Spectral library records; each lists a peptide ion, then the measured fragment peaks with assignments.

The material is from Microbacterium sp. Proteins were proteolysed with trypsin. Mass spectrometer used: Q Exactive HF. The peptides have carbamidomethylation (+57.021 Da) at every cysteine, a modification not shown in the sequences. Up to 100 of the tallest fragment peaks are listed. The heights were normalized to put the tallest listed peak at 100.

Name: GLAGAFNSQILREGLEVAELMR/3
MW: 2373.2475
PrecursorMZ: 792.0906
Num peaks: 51
169.13 16
171.11 100 b2
171.13 5
175.12 30 y1
185.13 4 internal LA
185.17 3
186.09 3
191.12 3 internal AF-CO
197.13 25
200.10 14 internal AGA
201.09 3 internal AE
219.11 3 internal AF
224.14 3 b3-H2O
242.15 18 b3
257.12 12
262.12 10 internal FN
268.17 12
271.18 12 a4
276.14 4 internal GAF
289.13 3 y2-NH3
297.19 3
299.17 5 b4
306.16 4 y2
319.18 4
325.19 5
336.36 3
342.21 33 a5
370.21 9 b5
402.22 3 y3-NH3
419.24 17 y3
489.28 5
548.29 4 y4
619.33 23 y5
620.32 5
685.28 3
718.39 17 y6
847.44 16 y7
872.99 7
929.51 5 y16++
929.99 5
1003.04 9 y17++
1003.53 17
1017.55 5 y9
1039.05 4
1059.57 3
1067.05 4 y19++
1067.56 23
1103.09 18
1146.57 5 y10
1147.59 5
1285.67 3 y11-NH3
Certainty: almost certain, 99%

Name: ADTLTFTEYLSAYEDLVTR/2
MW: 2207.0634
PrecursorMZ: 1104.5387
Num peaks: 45
175.12 26 y1
181.81 7
187.07 22 b2
187.15 11 internal TL-CO
197.13 7 internal TL-H2O
215.14 11 internal TL
221.13 9 internal TF-CO
244.09 26
249.12 11 internal TF
270.11 37 b3-H2O
276.17 26 y2
288.12 48 b3
298.18 10
302.53 12
315.16 7
355.20 8
375.24 14 y3
383.19 13 b4-H2O
457.24 7
466.23 7
484.24 13 b5-H2O
488.32 57 y4
502.26 10 b5
603.35 22 y5
613.30 9
631.31 9 b6-H2O
732.39 13 y6
741.36 10
895.46 35 y7
966.50 41 y8
967.49 27
1053.53 100 y9
1166.61 61 y10
1167.60 65 y10 isotope
1281.59 10
1329.67 58 y11
1330.68 70 y11 isotope
1458.72 36 y12
1459.72 60 y12 isotope
1559.76 42 y13
1560.77 90
1706.84 13 y14
1707.83 86
1807.89 13 y15
1808.89 57
Certainty: almost certain, 99%

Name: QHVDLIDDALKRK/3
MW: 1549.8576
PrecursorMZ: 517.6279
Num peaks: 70
110.07 33 immonium H
120.08 5
129.10 31 y1-H2O
130.07 2
130.09 4 y1-NH3
136.08 15
147.11 7 y1
157.13 4
159.08 3
159.09 5
166.06 3
169.13 3
170.06 3
173.13 3
175.12 16
176.08 4
187.09 3
187.11 4 internal VD-CO
197.13 3
199.18 11
201.12 19 internal DL-CO
204.08 3
209.14 3 internal HV-CO
215.10 6 internal VD
220.12 22
221.10 49
221.13 2
229.12 19 internal DL
230.08 7
231.06 4 internal DD
237.13 3 internal HV
248.11 32 b2-H2O
249.10 100 b2-NH3
266.12 10 b2
286.19 3 y2-NH3
303.21 21 y2
328.19 12 internal VDL
329.19 2
344.14 2 internal IDD
347.18 4 b3-H2O
348.17 11 b3-NH3
365.19 3 b3
414.28 3 y3-NH3
416.30 7
431.31 27 y3
462.21 24 b4-H2O
463.19 39 b4-NH3
487.33 4
544.39 18 y4
548.29 9
575.29 25 b5-H2O
576.28 24 b5-NH3
593.30 9 b5
602.36 4
615.43 19 y5
618.36 2
689.37 4 b6-NH3
717.39 10
730.46 20 y6
803.41 4 b7-H2O
804.41 4
827.46 3
828.47 4
845.49 33 y7
875.45 4
918.43 4 b8-H2O
919.42 7 b8-NH3
958.57 8 y8
959.59 3
990.46 3 b9-NH3
Certainty: almost certain, 99%

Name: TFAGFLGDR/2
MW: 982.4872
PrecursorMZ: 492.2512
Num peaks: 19
70.07 12
72.08 10
74.06 5 a1
84.04 6
86.10 26 immonium L/I
101.07 6
120.08 33 immonium F
158.02 3
175.12 16 y1
176.11 4
177.10 4
201.09 3
221.13 100 a2
249.12 26 b2
276.13 3 internal FAG
347.17 3 y3
460.25 4 y4
664.34 20 y6
735.38 52 y7
Certainty: almost certain, 99%